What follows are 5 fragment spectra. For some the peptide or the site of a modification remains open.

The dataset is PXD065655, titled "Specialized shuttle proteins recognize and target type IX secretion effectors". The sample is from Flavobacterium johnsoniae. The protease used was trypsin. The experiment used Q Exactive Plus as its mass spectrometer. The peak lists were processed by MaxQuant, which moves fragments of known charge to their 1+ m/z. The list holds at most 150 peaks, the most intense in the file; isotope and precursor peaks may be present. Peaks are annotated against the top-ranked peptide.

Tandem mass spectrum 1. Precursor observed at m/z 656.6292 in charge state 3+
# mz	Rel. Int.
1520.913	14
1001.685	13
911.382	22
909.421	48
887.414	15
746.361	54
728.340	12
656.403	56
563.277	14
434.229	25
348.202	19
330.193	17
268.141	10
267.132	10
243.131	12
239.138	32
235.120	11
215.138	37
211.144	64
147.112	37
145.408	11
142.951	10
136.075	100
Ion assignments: 136.075 imm(Y) | 147.112 y1 | 211.144 int. PI | 235.120 b2 | 330.193 b3-H2O | 348.202 b3 | 563.277 y6 | 746.361 b6 | 909.421 b7 | 911.382 y9
Assignment: HPIPWDYFNSM[+15.9949]NTGSGK with an M+1 precursor
Estimated probability: 0.90
Elemental formula: C88H123N23O27S; Species: Flavobacterium johnsoniae

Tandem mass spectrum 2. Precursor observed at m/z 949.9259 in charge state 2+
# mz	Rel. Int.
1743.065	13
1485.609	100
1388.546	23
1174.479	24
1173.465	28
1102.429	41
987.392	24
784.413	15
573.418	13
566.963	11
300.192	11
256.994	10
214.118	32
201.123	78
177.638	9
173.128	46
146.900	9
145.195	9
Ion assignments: 173.128 a2 | 201.123 b2 | 214.118 int. VN | 300.192 b3 | 987.392 y8 | 1102.429 y9 | 1173.465 y10 | 1388.546 y12 | 1485.609 y13
Assignment: TVVNPSQAN[+0.9840]DM[+15.9949]SAYQEK
Estimated probability: 0.85
Elemental formula: C78H123N21O32S; Species: Flavobacterium johnsoniae

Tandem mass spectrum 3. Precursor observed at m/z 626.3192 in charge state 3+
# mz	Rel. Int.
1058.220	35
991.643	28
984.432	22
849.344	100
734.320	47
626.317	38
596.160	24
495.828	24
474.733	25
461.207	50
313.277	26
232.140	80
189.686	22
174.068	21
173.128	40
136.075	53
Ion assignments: 232.140 y2 | 461.207 y4 | 626.317 p(3+) | 734.320 y6 | 849.344 y7
Assignment: ITTVTVAGTAIDC[+57.0215]LNN[+0.9840]GR
Estimated probability: 0.60

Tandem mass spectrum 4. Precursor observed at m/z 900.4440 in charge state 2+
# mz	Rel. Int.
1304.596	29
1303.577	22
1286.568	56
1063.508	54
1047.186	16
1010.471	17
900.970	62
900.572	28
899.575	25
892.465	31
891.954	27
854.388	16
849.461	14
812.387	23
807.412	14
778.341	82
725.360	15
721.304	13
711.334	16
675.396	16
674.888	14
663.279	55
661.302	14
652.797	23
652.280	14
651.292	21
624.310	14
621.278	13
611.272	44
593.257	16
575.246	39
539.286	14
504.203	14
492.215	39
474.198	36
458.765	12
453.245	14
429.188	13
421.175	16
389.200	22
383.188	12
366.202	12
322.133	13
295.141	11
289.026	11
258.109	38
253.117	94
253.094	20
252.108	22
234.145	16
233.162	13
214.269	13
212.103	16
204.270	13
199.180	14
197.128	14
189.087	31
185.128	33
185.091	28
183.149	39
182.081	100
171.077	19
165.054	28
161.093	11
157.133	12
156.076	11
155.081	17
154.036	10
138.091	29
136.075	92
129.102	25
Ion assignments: 136.075 imm(Y) | 161.093 a2 | 171.077 b2-H2O | 182.081 y1 | 189.087 b2 | 253.117 y2 | 258.109 b3-H2O | 366.202 y3 | 421.175 b4-H2O | 453.245 int. PANLG | 492.215 b5-H2O | 593.257 b6-H2O | 611.272 b6 | 1063.508 b11 | 1303.577 b14-H2O
Assignment: TSSYATGPANLGNSLIAY
Estimated probability: 0.90
Elemental formula: C79H122N20O28; Species: Flavobacterium johnsoniae

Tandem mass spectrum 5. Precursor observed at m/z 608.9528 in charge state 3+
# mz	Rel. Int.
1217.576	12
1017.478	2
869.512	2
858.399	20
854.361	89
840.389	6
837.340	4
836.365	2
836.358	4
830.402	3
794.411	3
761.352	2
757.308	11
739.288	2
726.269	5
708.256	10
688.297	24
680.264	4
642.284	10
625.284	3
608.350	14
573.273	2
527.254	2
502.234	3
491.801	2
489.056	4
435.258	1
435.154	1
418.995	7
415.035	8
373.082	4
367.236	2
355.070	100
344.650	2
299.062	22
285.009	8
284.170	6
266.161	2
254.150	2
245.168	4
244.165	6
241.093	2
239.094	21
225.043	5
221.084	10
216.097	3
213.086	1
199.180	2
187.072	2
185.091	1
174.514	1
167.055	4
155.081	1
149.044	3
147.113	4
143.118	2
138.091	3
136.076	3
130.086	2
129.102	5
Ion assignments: 129.102 y1-H2O | 130.086 y1-NH3 | 147.113 y1 | 155.081 b2 | 185.091 int. PD-CO | 187.072 int. AD | 213.086 int. PD | 254.150 b3 | 266.161 y2-H2O | 284.170 y2 | 435.154 int. TM[+15.9949]AD | 502.234 b5 | 527.254 y4 | 573.273 b6 | 642.284 y5 | 688.297 b7 | 708.256 int. PDDNEH | 739.288 y6-H2O | 757.308 y6 | 830.402 a9 | 836.358 y7-H2O | 837.340 y7-NH3 | 840.389 b9-H2O | 854.361 y7 | 858.399 b9
Assignment: PGVTM[+15.9949]ADLGIPDDNEHK
Estimated probability: 0.99
Elemental formula: C76H121N21O29S